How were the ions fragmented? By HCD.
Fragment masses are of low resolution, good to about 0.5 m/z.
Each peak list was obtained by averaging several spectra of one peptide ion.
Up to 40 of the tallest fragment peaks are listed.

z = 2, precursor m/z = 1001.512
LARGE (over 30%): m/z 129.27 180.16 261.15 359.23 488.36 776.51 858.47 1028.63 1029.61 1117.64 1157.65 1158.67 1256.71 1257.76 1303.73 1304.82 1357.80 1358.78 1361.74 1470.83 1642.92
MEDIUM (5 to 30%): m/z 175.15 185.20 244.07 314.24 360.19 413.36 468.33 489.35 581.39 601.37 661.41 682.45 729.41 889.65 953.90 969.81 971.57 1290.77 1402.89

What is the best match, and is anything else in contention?
LM(ox)VGDLTVEGIEQLEPSR
Conf.: 99%

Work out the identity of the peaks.
y1 = 175.15, y3 = 359.23, y4 = 488.36, y5 = 601.37, y6 = 729.41, y7 = 858.47, y8 = 971.57, y9 = 1028.63, y10 = 1157.65, y11 = 1256.71, y12 = 1357.80, y13 = 1470.83, y15 = 1642.92, b2 = 261.15, b2-NH3 or y2-H2O = 244.07, y9 iso1 = 1029.61, y10 iso1 = 1158.67, y11 iso1 = 1257.76, y12 iso1 = 1358.78

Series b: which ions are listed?
b2.

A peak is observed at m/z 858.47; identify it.
m/z: 858.47 | Ion: y7 | Description: the last 7 residues (EQLEPSR), charge 1+

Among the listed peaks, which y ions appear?
y1, y3, y4, y5, y6, y7, y8, y9, y10, y11, y12, y13 and y15.